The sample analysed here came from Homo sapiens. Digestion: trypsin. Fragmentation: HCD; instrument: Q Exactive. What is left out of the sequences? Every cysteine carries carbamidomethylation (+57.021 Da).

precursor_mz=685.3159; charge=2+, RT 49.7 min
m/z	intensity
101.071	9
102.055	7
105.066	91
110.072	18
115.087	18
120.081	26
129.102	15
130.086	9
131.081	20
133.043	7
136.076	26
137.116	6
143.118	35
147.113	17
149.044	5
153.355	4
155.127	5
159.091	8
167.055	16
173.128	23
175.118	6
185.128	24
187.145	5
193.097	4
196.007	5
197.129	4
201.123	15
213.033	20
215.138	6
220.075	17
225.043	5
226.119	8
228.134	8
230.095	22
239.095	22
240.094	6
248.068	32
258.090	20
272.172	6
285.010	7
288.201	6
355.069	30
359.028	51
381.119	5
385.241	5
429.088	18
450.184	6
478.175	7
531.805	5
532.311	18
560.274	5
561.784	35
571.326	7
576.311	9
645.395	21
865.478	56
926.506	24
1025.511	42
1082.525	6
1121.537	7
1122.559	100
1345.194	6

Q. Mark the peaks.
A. {"y9": 1122.559, "y7": 865.478, "y8": 1025.511, "y9++": 561.784, "b2": 248.068, "Imm-Y": 136.076, "Imm-F": 120.081, "y1": 185.128, "y5": 645.395, "y4": 532.311, "a2": 220.075, "internal PCGY": 478.175, "Imm-C(cam)": 133.043, "internal CGY": 381.119, "y3": 385.241}

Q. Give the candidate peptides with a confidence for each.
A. SCPCGYIFISR(+10)
Match confidence: 0.99

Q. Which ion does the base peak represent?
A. mz=1122.559; ion=y9; description=the last 9 residues (PCGYIFISR), charge 1+

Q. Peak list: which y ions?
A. y1, y3, y4, y5, y7, y8 and y9.